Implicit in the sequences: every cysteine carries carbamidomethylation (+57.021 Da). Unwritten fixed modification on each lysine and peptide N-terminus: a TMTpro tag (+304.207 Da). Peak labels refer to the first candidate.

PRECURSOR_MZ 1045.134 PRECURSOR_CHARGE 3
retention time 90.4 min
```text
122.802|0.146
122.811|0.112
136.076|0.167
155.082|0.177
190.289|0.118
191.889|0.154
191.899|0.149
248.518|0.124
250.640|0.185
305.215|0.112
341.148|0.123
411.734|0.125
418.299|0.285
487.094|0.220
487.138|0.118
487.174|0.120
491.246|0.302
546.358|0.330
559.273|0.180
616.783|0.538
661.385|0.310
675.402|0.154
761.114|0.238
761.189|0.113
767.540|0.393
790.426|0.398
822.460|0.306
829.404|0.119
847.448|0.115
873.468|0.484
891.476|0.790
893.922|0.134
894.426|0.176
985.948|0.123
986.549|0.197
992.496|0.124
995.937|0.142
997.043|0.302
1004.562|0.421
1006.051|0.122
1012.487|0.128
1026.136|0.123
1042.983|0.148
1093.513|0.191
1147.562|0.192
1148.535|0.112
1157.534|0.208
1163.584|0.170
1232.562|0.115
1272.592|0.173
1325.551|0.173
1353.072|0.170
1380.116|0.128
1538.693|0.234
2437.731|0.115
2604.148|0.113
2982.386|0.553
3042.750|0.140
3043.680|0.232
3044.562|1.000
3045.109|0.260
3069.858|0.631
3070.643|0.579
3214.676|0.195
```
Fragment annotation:
- 305.215: cleaved tag
- 546.358: b3
- 675.402: b4
- 790.426: b5
- 893.922: y13-NH3++
- 894.426: y13-NH3++ iso1
- 1012.487: precursor-H3PO4+++
- 1147.562: y7
- 1232.562: b9-H3PO4
Ranked matches: {"AGLEDS[+79.9663]EEDVEEAEVEAEDKDH": 0.60, "none of these": 0.40}
Observed mass: 3132.380 Da

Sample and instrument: In terms of species, the sample is from Mus musculus. Experimental condition: material: whole brain; time: postnatal day 21; extract: phosphopeptide immunoaffinity enrichment. Digestion was done with trypsin. Spectra from Orbitrap Fusion, fragmentation method HCD.